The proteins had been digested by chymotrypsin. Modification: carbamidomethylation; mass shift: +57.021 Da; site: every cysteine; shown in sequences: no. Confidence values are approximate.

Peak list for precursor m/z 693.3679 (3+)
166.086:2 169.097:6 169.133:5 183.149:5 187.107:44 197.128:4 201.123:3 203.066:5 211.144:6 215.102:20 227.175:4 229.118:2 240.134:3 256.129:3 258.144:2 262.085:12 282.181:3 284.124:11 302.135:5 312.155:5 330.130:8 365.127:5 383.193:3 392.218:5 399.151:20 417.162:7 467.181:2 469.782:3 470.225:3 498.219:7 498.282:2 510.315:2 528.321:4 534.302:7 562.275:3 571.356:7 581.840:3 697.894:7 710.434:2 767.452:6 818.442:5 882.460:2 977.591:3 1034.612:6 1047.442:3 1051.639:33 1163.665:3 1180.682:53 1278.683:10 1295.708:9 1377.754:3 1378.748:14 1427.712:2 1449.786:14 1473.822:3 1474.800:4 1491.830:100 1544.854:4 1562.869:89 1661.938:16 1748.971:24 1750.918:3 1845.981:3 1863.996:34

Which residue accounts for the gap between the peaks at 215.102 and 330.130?
Between the peaks lies a gap of 115.028, matching aspartate (D), for which the residue mass is 115.027.

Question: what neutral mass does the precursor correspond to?
Evaluating 3 × (m/z − 1.00728) gives 2077.082 Da.

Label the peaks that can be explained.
[(571.356, "y5"), (1051.639, "y10"), (1180.682, "y11 +E"), (1295.708, "y12 +D"), (697.894, "y13^2+ +V"), (1491.830, "y14 +P"), (1562.869, "y15 +A"), (1661.938, "y16 +V"), (1748.971, "y17 +S"), (1863.996, "y18 +D"), (215.102, "b2 +DV"), (330.130, "b3 +D"), (417.162, "b4 +S"), (201.123, "y2-H2O"), (710.434, "y6-NH3"), (767.452, "y7-NH3"), (977.591, "y9-NH3"), (1034.612, "y10-NH3"), (1163.665, "y11-NH3"), (581.840, "y11-H2O^2+"), (1278.683, "y12-NH3"), (1377.754, "y13-NH3"), (1473.822, "y14-H2O"), (1474.800, "y14-NH3"), (1544.854, "y15-H2O"), (1845.981, "y18-H2O"), (399.151, "b4-H2O"), (498.219, "b5-H2O"), (187.107, "a2"), (302.135, "a3"), (169.097, "internal-AP"), (169.133, "internal-PV-CO"), (183.149, "internal-PI-CO"), (197.128, "internal-PV"), (203.066, "internal-DS"), (211.144, "internal-PI"), (240.134, "internal-SVA-H2O"), (258.144, "internal-SVA"), (284.124, "internal-EGP"), (312.155, "internal-PVD"), (383.193, "internal-APVD")]

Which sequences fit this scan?
DVDSVAPVDEGPIGRPVRSL (prob. 0.99)

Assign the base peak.
m/z 1491.830 represents y14, namely the last 14 residues (PVDEGPIGRPVRSL), charge 1+.